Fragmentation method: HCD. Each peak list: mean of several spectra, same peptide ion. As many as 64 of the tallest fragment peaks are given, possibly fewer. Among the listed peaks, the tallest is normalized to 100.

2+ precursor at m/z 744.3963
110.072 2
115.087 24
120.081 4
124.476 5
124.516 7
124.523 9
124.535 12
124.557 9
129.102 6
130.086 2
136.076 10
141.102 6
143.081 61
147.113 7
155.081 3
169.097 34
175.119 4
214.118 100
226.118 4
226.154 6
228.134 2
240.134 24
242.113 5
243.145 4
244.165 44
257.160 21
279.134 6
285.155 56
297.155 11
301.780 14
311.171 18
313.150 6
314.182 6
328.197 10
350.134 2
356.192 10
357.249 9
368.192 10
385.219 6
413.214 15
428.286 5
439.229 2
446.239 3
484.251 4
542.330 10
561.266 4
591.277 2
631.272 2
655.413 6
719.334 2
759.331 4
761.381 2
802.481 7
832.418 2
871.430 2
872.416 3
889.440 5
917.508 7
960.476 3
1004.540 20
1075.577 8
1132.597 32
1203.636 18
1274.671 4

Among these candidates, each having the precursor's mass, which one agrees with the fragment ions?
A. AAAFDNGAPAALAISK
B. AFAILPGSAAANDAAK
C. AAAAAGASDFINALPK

Candidate C: AAAAAGASDFINALPK. Compare the matched b and y ions: 4 for A, 1 for B and 19 for C.

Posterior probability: 99%
Fragment assignments:
115.09,a2
120.08,immonium F
129.10,y1-H2O
130.09,y1-NH3
143.08,b2
147.11,y1
214.12,b3
226.15,y2-H2O
228.13,int. IN
244.17,y2
257.16,a4
285.16,b4
328.20,a5
350.13,int. SDF
356.19,b5
357.25,y3
385.22,a6
413.21,b6
428.29,y4
446.24,int. FINA
484.25,b7
542.33,y5
655.41,y6
802.48,y7
917.51,y8
1004.54,y9
1075.58,y10
1132.60,y11
1203.64,y12
1274.67,y13